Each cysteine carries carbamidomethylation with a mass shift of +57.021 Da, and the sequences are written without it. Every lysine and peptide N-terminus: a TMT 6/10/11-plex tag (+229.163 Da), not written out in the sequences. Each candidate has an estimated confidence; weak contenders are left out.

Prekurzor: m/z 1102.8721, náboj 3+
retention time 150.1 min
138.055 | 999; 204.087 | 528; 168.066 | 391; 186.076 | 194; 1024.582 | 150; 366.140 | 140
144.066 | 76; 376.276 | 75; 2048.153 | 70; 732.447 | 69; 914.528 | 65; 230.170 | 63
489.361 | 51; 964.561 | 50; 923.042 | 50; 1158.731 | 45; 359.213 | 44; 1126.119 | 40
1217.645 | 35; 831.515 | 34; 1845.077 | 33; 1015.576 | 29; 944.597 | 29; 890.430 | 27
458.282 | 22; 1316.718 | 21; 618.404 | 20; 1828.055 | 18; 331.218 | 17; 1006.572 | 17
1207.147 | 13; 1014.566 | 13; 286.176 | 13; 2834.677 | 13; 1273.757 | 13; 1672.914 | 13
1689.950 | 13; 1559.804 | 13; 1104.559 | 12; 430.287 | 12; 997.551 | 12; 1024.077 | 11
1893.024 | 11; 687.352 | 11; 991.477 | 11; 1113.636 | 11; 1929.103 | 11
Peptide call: EVN(+1460.53)DTLLVNELK at M+1 (strong, 90%)
Mods: an N-glycan of composition HexNAc4Hex4 on N3 | Chemical formula: C132[13C]8H235N21[15N]2O66 | Bond coverage: 10 of 11 | Neutral mass: 3305.594 Da (M+1 peak)
Assigned peaks: 138.055 -> HexNAc fragment oxonium; 144.066 -> HexNAc fragment oxonium; 168.066 -> HexNAc-2H2O oxonium; 186.076 -> HexNAc-H2O oxonium; 204.087 -> HexNAc oxonium; 230.170 -> tag ion; 331.218 -> a1; 359.213 -> b1; 366.140 -> HexHexNAc oxonium; 376.276 -> y1; 430.287 -> a2; 458.282 -> b2; 489.361 -> y2; 618.404 -> y3; 687.352 -> b4; 732.447 -> y4; 831.515 -> y5; 923.042 -> Y0++; 944.597 -> y6; 1014.566 -> b7; 1015.576 -> b7 iso1; 1024.582 -> Y1++; 1113.636 -> b8; 1126.119 -> Y2++; 1158.731 -> y8; 1207.147 -> Y3++; 1273.757 -> y9; 1845.077 -> Y0; 2048.153 -> Y1

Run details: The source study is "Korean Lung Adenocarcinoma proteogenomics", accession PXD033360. Source organism: Homo sapiens. The sample: material: lung tissue; clinical group: never-smoker lung adenocarcinoma without EGFR or ALK alteration; extract: tryptic peptides, high-pH reversed-phase fraction, global proteome; fraction: 4. The enzyme used for digestion was trypsin. Recorded with HCD fragmentation (instrument: Q Exactive).